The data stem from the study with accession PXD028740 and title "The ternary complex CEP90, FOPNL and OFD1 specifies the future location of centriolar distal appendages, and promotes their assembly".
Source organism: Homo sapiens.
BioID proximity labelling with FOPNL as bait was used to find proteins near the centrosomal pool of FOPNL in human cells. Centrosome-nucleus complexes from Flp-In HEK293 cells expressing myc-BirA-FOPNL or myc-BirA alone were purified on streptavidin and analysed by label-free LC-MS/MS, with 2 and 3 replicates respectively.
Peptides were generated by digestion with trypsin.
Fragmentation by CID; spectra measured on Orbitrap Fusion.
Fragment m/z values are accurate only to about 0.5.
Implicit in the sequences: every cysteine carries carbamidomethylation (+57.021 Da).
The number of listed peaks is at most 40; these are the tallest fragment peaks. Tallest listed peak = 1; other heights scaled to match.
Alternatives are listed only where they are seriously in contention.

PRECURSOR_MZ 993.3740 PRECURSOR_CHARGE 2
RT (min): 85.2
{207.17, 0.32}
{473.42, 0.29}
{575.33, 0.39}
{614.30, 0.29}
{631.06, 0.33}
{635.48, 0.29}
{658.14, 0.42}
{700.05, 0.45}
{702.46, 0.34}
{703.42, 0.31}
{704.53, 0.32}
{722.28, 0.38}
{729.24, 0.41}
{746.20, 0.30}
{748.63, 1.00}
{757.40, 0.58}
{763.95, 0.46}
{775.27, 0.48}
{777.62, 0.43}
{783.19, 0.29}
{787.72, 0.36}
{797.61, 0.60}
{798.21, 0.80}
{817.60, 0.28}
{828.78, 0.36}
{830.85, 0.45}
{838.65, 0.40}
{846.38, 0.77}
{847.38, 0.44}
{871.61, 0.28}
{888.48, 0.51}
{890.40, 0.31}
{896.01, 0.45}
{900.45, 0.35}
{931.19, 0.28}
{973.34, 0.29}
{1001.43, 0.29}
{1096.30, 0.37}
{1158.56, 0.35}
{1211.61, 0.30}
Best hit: DSDQETVDEEVDENSSGM, very likely
Modifications: none
Theoretical neutral mass: 1984.7328 Da
Matched intensity: 19%
Backbone bonds with an ion: 4 of 17
Organism: Homo sapiens
Precursor neutral mass: 1984.733 Da
Stretches of unproven order: D1-E5, T6-V7, E9-S16, G17-M18
Annotated peaks:
mz,ion
207.17,y_2
575.33,b_5
757.40,b_7-18
775.27,b_7
890.40,b_8
1001.43,b_9-18
1096.30,y_10
1211.61,y_11